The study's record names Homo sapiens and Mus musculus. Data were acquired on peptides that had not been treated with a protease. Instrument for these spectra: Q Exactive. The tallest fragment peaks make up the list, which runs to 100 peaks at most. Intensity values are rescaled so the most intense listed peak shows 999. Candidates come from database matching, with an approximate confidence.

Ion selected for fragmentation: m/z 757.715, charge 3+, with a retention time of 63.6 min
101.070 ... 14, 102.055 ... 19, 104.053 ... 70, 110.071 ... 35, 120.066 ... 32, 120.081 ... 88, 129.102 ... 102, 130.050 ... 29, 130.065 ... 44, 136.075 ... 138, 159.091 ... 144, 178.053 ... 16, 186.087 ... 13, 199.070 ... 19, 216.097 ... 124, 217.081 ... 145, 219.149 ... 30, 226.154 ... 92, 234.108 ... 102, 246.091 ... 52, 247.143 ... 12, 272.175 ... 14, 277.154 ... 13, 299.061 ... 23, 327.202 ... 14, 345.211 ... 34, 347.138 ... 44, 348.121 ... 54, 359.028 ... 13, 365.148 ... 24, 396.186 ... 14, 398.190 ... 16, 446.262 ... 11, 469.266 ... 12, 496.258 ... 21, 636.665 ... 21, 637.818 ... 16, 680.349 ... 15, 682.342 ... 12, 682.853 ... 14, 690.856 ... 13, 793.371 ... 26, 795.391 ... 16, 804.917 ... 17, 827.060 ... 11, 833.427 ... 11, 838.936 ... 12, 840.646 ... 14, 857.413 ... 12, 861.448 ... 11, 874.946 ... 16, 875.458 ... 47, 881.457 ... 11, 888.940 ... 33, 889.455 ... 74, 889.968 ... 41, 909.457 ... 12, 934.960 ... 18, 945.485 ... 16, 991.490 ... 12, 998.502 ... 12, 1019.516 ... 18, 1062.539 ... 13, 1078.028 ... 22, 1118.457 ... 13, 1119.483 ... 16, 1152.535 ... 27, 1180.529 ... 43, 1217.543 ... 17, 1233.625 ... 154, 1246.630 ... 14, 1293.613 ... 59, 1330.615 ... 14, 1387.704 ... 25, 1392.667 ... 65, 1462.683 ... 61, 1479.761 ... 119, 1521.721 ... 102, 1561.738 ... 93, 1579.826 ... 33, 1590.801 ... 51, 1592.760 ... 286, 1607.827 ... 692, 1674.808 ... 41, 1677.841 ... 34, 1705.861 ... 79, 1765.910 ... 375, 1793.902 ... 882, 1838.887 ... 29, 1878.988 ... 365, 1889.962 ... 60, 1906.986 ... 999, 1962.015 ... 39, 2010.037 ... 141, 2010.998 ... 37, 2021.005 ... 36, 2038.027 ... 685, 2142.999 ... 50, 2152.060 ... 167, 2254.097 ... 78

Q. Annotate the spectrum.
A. y1 at 120.066, y2 at 234.108, y3 at 365.148, b10 at 1233.625, b11++ at 690.856, b12 at 1479.761, b13 at 1607.827, b14 at 1793.902, b15 at 1906.986, b16 at 2038.027, b16++ at 1019.516, b17 at 2152.060, y1-H2O at 102.055, y2-H2O at 216.097, y2-NH3 at 217.081, y3-H2O at 347.138, y3-NH3 at 348.121, b11-NH3++ at 682.342, b13-NH3 at 1590.801, b14-NH3++ at 888.940, b15-NH3 at 1889.962, b15-NH3++ at 945.485, b16-NH3 at 2021.005, a13 at 1579.826, a14 at 1765.910, a15 at 1878.988, a16 at 2010.037, int(FV-CO) at 219.149, int(MN) at 246.091, int(FV) at 247.143, int(YL) at 277.154, immonium Q at 101.070, immonium M at 104.053, immonium F at 120.081, immonium Y at 136.075, immonium W at 159.091

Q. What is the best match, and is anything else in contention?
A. KYLDSRRAQDFVQWLMNT (99%)

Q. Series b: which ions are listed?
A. b10, b11, b12, b13, b14, b15, b16 and b17.